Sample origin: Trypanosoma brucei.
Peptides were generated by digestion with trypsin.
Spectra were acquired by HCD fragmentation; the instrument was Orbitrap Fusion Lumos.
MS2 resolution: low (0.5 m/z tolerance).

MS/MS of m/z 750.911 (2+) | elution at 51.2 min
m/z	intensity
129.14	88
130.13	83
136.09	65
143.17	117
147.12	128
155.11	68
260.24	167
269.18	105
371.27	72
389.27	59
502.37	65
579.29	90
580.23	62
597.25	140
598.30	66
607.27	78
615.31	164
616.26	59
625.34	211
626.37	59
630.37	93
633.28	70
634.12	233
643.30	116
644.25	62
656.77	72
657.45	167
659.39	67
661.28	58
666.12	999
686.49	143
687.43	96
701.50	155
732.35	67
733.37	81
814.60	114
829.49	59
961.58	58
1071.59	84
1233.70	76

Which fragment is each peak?
y1-H2O+ at 129.14, a2+ at 143.17, y1+ at 147.12, y2+ at 260.24, y3-H2O+ at 371.27, y3+ at 389.27, y4+ at 502.37, y5+ at 630.37, a7+ at 659.39, y12++ at 666.12, y6+ at 701.50, y7+ at 814.60, y8+ at 961.58, y11+ at 1233.70

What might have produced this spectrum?
GLPGNTM[Oxidation]LAQLELK, probability 0.99